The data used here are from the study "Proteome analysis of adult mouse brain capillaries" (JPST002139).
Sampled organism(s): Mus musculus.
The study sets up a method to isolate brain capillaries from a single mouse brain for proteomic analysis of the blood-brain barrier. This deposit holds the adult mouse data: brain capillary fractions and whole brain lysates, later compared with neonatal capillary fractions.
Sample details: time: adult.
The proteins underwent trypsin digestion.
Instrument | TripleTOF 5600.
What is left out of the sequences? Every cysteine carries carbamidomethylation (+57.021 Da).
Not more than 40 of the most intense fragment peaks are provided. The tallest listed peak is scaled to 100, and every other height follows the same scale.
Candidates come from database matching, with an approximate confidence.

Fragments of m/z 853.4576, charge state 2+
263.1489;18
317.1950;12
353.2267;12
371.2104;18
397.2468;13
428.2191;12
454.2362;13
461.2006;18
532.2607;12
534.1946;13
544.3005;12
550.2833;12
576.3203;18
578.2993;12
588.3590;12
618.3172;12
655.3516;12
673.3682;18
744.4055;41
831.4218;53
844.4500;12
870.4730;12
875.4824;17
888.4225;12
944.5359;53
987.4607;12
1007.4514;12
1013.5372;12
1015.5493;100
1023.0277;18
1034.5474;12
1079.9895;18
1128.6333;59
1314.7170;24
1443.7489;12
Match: VYESVLALSAEVQAAR
Conf.: strong, 90%
Other possibilities: none in contention
Mods: none; Monoisotopic mass: 1704.9046 Da; Error: -2.3 ppm; Backbone bonds with an ion: 7 of 15; Observed mass: 1704.901 Da; Residues whose order the peaks leave open: V1-E3, S4-V5, A7-L8, E11-Q13, A14-R16
Ions assigned:
263.1489;18 ?
317.1950;12 y3+
353.2267;12 ?
371.2104;18 ?
397.2468;13 ?
428.2191;12 y4-NH3+
454.2362;13 ?
461.2006;18 b4-H2O+
532.2607;12 ?
534.1946;13 ?
544.3005;12 ?
550.2833;12 ?
576.3203;18 ?
578.2993;12 ?
588.3590;12 ?
618.3172;12 ?
655.3516;12 y6-H2O+
673.3682;18 y6+
744.4055;41 y7+
831.4218;53 y8+
844.4500;12 p-H2O++
870.4730;12 ?
875.4824;17 b8+
888.4225;12 ?
944.5359;53 ?
987.4607;12 ?
1007.4514;12 ?
1013.5372;12 ?
1015.5493;100 y10+
1023.0277;18 ?
1034.5474;12 ?
1079.9895;18 ?
1128.6333;59 y11+
1314.7170;24 y13+
1443.7489;12 b14-NH3+